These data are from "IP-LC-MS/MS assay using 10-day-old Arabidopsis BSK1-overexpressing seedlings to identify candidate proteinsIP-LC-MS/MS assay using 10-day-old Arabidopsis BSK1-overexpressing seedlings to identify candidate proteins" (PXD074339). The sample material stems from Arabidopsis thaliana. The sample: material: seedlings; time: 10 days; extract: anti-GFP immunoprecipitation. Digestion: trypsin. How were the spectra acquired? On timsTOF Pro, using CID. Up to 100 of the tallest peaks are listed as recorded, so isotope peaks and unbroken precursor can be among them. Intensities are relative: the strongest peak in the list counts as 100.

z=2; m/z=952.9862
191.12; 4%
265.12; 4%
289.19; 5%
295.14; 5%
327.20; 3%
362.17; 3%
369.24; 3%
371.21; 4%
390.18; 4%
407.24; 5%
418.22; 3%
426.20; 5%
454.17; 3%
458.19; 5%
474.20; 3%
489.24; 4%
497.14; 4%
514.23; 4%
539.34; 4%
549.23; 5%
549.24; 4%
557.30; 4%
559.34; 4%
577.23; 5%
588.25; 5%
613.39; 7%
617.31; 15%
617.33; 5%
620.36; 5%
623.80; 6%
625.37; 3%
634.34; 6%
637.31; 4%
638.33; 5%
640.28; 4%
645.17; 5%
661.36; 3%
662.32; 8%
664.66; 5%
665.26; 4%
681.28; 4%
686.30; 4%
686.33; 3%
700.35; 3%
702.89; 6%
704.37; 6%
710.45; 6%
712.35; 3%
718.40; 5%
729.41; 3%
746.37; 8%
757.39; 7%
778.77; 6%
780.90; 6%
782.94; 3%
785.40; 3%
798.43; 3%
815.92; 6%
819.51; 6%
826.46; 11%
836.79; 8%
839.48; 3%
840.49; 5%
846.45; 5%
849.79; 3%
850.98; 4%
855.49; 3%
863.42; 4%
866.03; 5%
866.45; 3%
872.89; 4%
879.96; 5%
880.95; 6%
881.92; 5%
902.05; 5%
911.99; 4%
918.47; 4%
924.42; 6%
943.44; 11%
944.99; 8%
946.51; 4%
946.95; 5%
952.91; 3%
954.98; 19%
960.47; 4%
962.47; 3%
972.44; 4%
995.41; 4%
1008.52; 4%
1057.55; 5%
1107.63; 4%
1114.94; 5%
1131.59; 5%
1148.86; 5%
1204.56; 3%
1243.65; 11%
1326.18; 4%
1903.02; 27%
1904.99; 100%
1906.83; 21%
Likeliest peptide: AFGASDIIAVDVQDDKLQ
Certainty: tentative
Assigned peaks:
a2+ 191.12
b6+ 549.23
b7+ 662.32
y6+ 746.37
b8-H2O+ 757.39
b9+ 846.45
b17++ 879.96
y8-NH3+ 943.44
y8+ 960.47
y11+ 1243.65
precursor+ 1904.99